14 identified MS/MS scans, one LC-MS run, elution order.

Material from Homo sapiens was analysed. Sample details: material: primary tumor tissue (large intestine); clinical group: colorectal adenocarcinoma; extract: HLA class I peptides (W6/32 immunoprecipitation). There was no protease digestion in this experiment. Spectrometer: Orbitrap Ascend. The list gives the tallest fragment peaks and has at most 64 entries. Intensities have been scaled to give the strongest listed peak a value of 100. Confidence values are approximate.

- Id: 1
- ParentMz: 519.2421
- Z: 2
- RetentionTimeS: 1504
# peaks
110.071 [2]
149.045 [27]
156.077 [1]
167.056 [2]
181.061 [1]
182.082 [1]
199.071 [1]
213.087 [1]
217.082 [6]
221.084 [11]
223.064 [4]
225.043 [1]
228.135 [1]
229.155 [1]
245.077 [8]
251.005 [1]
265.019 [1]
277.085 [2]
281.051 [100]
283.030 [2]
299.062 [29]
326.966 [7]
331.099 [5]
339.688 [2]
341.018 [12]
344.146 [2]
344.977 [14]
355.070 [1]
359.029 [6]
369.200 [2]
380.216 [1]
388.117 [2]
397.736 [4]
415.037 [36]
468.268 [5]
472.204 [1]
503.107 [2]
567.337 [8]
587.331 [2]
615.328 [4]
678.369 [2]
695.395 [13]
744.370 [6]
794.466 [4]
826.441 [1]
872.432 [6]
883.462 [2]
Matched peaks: b_5 at 615.33, b_6 at 744.37, b_7 at 872.43, y_2-NH3 at 277.09, a_5 at 587.33
Assignment: MERVVEQM[Oxidation] - probable
Likely co-fragmented peptide: DEVQVVRGH, charge 2, m/z 519.77; its peaks: y_1 at 156.08, b_2 at 245.08, b_3 at 344.15, y_3 at 369.20, y_4 at 468.27, b_4 at 472.20, y_5 at 567.34, y_6 at 695.40, y_7 at 794.47, b_7 at 826.44, b_8 at 883.46

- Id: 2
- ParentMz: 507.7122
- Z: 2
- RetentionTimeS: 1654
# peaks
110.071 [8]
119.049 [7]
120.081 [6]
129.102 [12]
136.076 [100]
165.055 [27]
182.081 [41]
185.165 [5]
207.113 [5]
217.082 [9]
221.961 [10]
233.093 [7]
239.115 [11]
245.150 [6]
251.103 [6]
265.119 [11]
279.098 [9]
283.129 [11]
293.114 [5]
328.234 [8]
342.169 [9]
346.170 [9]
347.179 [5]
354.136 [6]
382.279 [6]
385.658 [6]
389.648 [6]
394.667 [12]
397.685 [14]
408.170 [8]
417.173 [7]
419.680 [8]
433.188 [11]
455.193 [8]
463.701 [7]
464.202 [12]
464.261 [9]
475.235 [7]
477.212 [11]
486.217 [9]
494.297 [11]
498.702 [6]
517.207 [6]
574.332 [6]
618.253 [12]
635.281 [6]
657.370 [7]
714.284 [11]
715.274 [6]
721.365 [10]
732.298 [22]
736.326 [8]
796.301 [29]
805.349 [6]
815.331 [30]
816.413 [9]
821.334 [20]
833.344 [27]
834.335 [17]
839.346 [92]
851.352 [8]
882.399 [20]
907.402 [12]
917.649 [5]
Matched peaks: y_1 at 182.08, y_2 at 283.13, y_5 at 635.28, y_6 at 736.33, y_7 at 851.35, b_2 at 279.10, b_4 at 517.21, b_5 at 618.25, b_6 at 732.30, b_7 at 833.34, b_7++ at 417.17, y_2-H2O at 265.12, y_7-NH3 at 834.34, b_6-H2O at 714.28, b_6-NH3 at 715.27, b_7-H2O at 815.33, b_7-H2O++ at 408.17, a_2 at 251.10, a_7 at 805.35, precursor-H2O++ at 498.70, internal DT at 217.08, internal TH at 239.12, imm. H at 110.07, imm. Y at 136.08
Assignment: YDTHTNTY - confident

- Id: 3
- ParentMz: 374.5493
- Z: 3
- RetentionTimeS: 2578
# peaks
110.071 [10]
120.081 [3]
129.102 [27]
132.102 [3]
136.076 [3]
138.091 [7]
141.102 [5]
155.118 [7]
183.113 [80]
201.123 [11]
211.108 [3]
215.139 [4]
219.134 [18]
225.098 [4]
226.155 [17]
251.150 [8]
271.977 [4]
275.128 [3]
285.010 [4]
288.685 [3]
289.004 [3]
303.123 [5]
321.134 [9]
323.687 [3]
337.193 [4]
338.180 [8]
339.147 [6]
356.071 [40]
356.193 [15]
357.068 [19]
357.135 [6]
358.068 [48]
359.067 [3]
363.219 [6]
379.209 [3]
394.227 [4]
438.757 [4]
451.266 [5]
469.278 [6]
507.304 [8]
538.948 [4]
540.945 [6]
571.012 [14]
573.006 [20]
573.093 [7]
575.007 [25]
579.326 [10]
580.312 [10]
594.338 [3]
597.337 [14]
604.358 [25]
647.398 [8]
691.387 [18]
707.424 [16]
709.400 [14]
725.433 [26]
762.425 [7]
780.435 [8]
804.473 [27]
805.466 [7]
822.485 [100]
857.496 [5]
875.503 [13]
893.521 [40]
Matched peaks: y_1 at 132.10, y_2 at 219.13, y_3 at 356.19, y_4 at 469.28, y_5 at 597.34, y_6 at 725.43, y_6++ at 363.22, y_7 at 822.49, y_8 at 893.52, y_3-H2O at 338.18, y_4-H2O at 451.27, y_5-H2O at 579.33, y_5-NH3 at 580.31, y_6-H2O at 707.42, y_7-H2O at 804.47, y_8-H2O at 875.50, b_2-H2O at 211.11, a_2 at 201.12, internal HS at 225.10, internal PK at 226.16, internal LH at 251.15, internal QLH at 379.21, internal KQLH at 507.30, internal PKQLH at 604.36, internal PKQLHS at 691.39, imm. H at 110.07
Assignment: EVAPKQLHSL - confident

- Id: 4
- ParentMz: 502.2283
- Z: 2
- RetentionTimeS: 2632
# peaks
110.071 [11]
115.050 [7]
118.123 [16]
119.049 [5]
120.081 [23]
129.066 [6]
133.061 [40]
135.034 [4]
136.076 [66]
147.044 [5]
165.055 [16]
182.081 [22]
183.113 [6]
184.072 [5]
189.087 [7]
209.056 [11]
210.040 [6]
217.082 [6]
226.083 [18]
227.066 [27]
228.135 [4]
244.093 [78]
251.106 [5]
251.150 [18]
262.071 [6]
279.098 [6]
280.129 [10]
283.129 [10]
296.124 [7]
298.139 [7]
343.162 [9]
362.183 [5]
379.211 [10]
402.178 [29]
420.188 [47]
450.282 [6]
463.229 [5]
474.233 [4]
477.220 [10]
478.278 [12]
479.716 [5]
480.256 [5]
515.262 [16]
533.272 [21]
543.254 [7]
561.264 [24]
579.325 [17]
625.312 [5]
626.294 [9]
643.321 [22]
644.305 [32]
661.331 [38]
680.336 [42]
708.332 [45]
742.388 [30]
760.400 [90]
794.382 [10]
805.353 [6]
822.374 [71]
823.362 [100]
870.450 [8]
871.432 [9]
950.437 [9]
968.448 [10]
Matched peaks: y_1 at 182.08, y_2 at 296.12, b_2 at 217.08, b_4 at 474.23, b_5 at 561.26, b_6 at 708.33, b_7 at 822.37, y_2-NH3 at 279.10, b_5-H2O at 543.25, b_7-NH3 at 805.35, a_2 at 189.09, a_5 at 533.27, a_6 at 680.34, a_7 at 794.38, imm. F at 120.08, imm. Y at 136.08
Assignment: SERTSFNY - confident

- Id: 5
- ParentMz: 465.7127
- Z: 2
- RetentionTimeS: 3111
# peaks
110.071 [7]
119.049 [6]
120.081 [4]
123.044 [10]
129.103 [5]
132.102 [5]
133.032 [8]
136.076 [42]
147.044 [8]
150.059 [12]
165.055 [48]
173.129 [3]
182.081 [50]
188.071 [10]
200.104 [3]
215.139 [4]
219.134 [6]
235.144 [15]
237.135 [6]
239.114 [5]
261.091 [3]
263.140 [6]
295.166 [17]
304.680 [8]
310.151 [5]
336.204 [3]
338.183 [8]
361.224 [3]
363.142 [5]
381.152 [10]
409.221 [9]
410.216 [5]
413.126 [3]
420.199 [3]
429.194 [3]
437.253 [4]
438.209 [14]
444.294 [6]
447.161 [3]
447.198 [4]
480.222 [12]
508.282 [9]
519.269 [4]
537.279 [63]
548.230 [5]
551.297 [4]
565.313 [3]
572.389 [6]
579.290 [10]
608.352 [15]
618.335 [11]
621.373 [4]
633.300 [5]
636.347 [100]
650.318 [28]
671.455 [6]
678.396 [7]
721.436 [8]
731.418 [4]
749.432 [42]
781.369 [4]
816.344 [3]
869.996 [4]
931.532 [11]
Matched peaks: y_1 at 150.06, b_3 at 381.15, b_4 at 480.22, b_5 at 579.29, b_7 at 781.37, b_3-H2O at 363.14, b_6-NH3 at 633.30, a_5 at 551.30, imm. H at 110.07
Assignment: NEHVVAMM - probable

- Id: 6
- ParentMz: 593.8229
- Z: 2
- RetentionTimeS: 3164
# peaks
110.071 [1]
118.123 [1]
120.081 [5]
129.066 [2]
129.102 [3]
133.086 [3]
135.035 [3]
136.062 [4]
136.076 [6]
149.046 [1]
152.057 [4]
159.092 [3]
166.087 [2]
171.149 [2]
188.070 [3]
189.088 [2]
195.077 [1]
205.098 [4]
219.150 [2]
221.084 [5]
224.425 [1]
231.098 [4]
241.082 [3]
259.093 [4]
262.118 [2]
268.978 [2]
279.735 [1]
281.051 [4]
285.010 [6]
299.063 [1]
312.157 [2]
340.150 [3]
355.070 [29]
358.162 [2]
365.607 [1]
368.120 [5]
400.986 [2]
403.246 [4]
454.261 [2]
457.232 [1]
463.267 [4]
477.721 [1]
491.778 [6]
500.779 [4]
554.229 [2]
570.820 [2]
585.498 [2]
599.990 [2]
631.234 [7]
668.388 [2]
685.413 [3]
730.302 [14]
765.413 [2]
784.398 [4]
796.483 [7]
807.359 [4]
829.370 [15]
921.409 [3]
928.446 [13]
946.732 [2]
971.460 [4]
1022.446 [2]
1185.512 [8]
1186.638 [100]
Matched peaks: y_1 at 205.10, y_2 at 262.12, y_7 at 784.40, b_3 at 403.25, b_6 at 668.39, b_7 at 796.48, b_8++ at 463.27, b_9++ at 491.78, b_8-H2O++ at 454.26, a_2 at 219.15, precursor at 1186.64, imm. F at 120.08, imm. W at 159.09
Assignment: FVRPPAKEGW - probable

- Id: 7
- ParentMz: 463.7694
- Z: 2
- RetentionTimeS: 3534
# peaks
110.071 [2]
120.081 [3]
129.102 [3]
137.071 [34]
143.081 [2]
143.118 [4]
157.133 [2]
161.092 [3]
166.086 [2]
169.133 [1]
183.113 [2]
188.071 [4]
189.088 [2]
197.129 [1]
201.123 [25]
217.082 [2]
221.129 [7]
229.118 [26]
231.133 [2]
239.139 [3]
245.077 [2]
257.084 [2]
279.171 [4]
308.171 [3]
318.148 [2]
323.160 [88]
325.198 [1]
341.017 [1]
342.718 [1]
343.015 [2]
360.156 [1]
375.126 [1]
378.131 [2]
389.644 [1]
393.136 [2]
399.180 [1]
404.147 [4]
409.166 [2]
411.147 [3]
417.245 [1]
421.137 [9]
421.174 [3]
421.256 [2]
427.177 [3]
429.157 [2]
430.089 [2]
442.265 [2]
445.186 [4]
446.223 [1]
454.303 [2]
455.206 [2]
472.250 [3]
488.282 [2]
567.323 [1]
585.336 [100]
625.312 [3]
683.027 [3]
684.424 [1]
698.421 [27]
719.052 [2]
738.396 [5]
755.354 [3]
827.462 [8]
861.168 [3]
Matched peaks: y_3 at 417.25, y_4 at 488.28, y_5 at 585.34, y_6 at 698.42, y_7 at 827.46, b_2 at 229.12, y_5-H2O at 567.32, a_2 at 201.12, internal PAR at 325.20
Assignment: VEIPAREL - confident

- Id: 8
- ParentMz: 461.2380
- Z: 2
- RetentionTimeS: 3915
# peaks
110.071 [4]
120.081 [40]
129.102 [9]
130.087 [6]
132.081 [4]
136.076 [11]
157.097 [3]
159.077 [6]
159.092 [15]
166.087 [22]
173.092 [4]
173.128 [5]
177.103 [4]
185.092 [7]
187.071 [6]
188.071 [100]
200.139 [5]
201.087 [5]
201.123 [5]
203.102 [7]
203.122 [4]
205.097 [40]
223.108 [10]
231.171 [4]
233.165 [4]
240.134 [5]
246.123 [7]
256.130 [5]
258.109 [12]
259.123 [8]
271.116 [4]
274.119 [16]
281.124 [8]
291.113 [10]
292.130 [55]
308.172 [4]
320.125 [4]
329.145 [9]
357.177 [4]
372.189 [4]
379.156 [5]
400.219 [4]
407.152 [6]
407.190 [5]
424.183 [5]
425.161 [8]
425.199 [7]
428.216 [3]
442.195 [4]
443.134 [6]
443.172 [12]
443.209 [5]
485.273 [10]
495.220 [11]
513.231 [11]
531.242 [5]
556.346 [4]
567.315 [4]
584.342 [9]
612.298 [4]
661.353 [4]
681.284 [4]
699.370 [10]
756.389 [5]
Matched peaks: y_1 at 166.09, y_2 at 223.11, b_3 at 372.19, b_4 at 485.27, b_5 at 584.34, b_6 at 699.37, b_7 at 756.39, y_2-H2O at 205.10, y_3-H2O at 320.13, b_2-H2O at 240.13, b_5-NH3 at 567.32, a_5 at 556.35, imm. F at 120.08
Assignment: KENLVDGF - confident

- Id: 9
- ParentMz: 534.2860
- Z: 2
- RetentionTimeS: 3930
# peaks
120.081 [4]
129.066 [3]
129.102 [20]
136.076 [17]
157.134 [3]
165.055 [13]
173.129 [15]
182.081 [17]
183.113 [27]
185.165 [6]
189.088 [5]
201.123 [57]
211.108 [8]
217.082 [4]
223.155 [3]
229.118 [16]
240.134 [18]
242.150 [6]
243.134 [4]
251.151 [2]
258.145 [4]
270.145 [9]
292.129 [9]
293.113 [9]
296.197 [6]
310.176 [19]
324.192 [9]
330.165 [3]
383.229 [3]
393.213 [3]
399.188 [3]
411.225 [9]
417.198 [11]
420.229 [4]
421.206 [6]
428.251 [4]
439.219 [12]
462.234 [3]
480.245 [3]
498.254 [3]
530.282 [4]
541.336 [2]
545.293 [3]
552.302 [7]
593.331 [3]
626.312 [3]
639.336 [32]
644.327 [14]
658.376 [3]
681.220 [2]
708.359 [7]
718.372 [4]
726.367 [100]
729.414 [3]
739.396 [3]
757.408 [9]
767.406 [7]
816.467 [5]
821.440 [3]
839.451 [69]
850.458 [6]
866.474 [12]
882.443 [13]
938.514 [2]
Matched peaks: y_1 at 182.08, y_2 at 310.18, y_3 at 439.22, y_4 at 552.30, y_5 at 639.34, y_6 at 726.37, y_7 at 839.45, y_7++ at 420.23, y_8 at 938.51, b_2 at 229.12, y_3-H2O at 421.21, y_6-H2O at 708.36, y_7-H2O at 821.44, b_2-H2O at 211.11, b_3-H2O at 324.19, b_4-H2O at 411.23, b_5-H2O at 498.25, a_2 at 201.12, internal EK-H2O at 240.13, internal LE at 243.13, internal EK at 258.15, internal SLE at 330.17, internal SSLE at 417.20, imm. Y at 136.08
Assignment: EVISSLEKY - confident

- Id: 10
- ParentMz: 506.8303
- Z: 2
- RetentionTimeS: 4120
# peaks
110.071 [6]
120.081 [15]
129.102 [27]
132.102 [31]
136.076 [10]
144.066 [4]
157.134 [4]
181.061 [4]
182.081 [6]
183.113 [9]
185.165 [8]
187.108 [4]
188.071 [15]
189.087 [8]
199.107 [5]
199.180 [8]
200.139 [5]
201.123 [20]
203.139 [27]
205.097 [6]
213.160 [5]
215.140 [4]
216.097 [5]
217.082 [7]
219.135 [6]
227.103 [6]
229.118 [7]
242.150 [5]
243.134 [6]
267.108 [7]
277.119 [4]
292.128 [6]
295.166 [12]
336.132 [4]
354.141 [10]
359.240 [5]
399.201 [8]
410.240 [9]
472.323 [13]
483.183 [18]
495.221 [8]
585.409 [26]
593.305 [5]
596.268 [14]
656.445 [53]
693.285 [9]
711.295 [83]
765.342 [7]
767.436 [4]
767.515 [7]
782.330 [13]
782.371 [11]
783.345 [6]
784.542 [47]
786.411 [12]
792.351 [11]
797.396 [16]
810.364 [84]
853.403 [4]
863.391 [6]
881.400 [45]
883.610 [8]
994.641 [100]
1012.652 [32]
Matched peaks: y_1 at 132.10, y_2 at 203.14, y_3 at 359.24, y_4 at 472.32, y_5 at 585.41, y_6 at 656.45, y_7 at 784.54, y_8 at 883.61, b_2 at 229.12, y_7-NH3 at 767.52, b_4-H2O at 410.24, a_2 at 201.12, precursor at 1012.65
Assignment: EVKALIRAL - confident
Likely co-fragmented peptide: SEHELDVAL, charge 2, m/z 506.75; its peaks: b_2 at 217.08, b_3 at 354.14, b_4 at 483.18, b_5 at 596.27, b_6 at 711.30, b_7 at 810.36, b_8 at 881.40

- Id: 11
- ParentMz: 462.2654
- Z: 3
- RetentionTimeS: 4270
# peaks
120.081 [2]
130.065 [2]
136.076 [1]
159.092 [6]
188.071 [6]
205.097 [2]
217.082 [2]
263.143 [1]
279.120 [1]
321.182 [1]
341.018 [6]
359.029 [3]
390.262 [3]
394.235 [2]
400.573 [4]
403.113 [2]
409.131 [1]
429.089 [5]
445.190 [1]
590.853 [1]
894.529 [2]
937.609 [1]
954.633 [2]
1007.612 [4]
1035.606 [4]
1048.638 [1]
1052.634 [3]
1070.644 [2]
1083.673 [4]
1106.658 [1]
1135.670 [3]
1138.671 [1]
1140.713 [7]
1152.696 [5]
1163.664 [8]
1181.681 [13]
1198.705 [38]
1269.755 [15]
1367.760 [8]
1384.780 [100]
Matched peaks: y_1 at 205.10, y_8 at 1140.71, y_9 at 1269.76, b_8 at 1052.63, b_9++ at 590.85, b_8-NH3 at 1035.61, b_9-NH3 at 1163.66, a_2 at 217.08, precursor at 1384.78, imm. W at 159.09
Assignment: DELRRRIIQW - probable

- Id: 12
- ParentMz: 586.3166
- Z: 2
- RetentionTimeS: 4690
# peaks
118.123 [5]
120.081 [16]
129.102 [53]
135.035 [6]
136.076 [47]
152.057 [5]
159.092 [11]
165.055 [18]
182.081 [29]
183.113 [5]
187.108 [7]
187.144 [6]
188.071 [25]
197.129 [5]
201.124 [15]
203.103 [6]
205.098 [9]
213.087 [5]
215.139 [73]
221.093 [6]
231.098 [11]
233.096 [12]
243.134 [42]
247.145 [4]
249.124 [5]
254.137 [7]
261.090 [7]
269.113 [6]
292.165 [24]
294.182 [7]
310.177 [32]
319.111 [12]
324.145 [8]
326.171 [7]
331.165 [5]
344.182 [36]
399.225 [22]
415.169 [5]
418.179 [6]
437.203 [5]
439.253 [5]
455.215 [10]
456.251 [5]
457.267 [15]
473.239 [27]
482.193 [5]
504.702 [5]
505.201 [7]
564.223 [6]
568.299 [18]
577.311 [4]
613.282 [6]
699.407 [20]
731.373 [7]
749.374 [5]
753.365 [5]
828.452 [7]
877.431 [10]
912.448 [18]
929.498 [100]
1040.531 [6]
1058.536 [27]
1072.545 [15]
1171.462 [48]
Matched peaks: y_1 at 182.08, y_2 at 310.18, y_3 at 473.24, y_5 at 699.41, y_6 at 828.45, y_7 at 929.50, y_8 at 1058.54, b_2 at 243.13, b_3 at 344.18, y_2-H2O at 292.17, y_7-H2O++ at 456.25, y_8-H2O at 1040.53, b_3-H2O at 326.17, b_4-H2O at 455.22, b_5-H2O at 568.30, a_2 at 215.14, precursor-H2O++ at 577.31, internal ET-CO at 203.10, internal ET-H2O at 213.09, internal ET at 231.10, internal TELI at 457.27, imm. Y at 136.08
Assignment: IETELIYKY - confident

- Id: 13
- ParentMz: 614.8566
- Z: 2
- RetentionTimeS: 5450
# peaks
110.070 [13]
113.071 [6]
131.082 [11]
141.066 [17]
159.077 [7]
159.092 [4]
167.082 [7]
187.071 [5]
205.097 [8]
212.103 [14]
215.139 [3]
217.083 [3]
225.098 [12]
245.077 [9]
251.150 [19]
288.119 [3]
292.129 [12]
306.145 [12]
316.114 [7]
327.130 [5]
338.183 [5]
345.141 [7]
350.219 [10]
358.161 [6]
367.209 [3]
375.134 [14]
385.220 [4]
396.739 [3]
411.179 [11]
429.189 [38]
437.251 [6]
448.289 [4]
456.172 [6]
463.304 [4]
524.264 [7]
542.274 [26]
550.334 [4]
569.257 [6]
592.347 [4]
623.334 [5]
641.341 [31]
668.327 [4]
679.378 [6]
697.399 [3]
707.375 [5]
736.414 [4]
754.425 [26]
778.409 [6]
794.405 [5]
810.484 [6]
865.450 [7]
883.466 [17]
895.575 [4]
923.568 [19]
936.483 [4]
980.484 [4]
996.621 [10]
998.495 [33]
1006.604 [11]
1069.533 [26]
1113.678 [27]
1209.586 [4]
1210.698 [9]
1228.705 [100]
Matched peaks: y_1 at 205.10, y_2 at 306.15, y_9 at 1113.68, b_3 at 385.22, b_6 at 697.40, b_7 at 810.48, b_8 at 923.57, b_3-H2O at 367.21, b_7-H2O++ at 396.74, b_9-H2O at 1006.60, a_8 at 895.58, precursor at 1228.71, imm. W at 159.09
Assignment: DIRPSKLLTW - probable
Likely co-fragmented peptide: GTADELVLHSW, charge 2, m/z 614.30; its peaks: b_2 at 159.08, y_2 at 292.13, b_4 at 345.14, y_3 at 429.19, y_4 at 542.27, y_5 at 641.34, y_6 at 754.43, y_7 at 883.47, b_9 at 936.48, y_8 at 998.50, y_9 at 1069.53

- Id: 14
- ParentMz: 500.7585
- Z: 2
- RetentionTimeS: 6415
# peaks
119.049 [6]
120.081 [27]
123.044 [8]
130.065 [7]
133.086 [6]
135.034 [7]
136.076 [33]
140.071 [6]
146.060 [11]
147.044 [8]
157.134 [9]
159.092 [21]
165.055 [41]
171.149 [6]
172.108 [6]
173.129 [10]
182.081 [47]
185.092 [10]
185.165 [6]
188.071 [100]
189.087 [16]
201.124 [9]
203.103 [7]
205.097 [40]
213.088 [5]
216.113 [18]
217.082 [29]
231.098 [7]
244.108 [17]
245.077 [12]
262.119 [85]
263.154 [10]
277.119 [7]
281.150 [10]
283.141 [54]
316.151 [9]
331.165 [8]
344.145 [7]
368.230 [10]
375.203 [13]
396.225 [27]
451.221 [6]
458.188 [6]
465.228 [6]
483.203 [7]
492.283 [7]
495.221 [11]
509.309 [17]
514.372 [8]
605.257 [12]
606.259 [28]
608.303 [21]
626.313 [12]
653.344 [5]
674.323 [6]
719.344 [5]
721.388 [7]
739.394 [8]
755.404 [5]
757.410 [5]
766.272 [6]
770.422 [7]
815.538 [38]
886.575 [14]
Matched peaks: y_1 at 205.10, y_2 at 262.12, y_3 at 375.20, y_7 at 770.42, b_2 at 231.10, b_6 at 626.31, b_7 at 739.39, y_2-H2O at 244.11, b_2-H2O at 213.09, b_5-H2O at 495.22, b_6-H2O at 608.30, b_7-H2O at 721.39, a_2 at 203.10, internal PGQ at 283.14, internal PGQI at 396.23, internal PGQIL at 509.31, imm. W at 159.09
Assignment: ETPGQILGW - confident